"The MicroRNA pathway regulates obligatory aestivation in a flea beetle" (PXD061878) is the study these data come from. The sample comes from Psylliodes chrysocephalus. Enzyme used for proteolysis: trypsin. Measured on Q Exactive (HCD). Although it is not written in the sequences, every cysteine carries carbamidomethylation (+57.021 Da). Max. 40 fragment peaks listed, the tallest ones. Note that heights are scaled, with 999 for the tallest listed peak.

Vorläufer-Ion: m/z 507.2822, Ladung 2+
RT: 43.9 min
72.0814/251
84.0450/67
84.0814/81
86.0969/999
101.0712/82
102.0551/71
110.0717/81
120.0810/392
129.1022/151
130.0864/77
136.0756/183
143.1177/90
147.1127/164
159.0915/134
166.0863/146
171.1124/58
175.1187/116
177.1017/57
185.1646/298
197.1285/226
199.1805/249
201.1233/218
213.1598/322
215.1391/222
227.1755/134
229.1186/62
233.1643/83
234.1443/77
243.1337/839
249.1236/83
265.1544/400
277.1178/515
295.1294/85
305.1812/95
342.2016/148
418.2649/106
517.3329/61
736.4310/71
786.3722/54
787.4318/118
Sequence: [Gln->pyro-Glu]-QIGNTVLASK
Confidence: 0.90
Modifications: cyclisation to pyroglutamate on the N-terminus | Chemical formula: C44H76N12O15 | Monoisotopic mass: 1012.5553 Da | Precursor mass error: -5.4 ppm | Bonds covered: 5 of 9 | From protein: Lipid storage droplets surface-binding protein 1 (PSYICH_LOCUS9764, A0A9P0D0J3) | Location: 178-187 | Organism: Psylliodes chrysocephalus | Precursor neutral mass: 1012.550 Da
Interpreted peaks:
72.0814 immonium V
84.0450 a1
84.0814 immonium K-NH3
86.0969 immonium L/I
101.0712 immonium Q
129.1022 y1-H2O
130.0864 y1-NH3
147.1127 y1
197.1285 a2
234.1443 y2
305.1812 y3
418.2649 y4
517.3329 y5